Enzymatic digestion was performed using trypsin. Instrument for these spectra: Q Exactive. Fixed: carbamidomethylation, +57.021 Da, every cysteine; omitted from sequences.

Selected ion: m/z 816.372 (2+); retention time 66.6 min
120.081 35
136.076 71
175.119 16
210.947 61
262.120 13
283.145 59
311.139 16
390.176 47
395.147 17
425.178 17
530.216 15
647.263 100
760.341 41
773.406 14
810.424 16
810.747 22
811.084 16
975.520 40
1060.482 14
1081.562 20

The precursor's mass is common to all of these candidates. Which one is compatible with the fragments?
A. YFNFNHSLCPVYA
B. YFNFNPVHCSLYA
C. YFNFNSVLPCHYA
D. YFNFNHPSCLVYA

The answer is C, YFNFNSVLPCHYA.

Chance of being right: 99%
Peak annotations:
120.08	imm. F
136.08	imm. Y
262.12	int. FN
283.15	a2
311.14	b2
390.18	y3
395.15	int. PCH
425.18	b3
647.26	y5
760.34	y6
1060.48	y9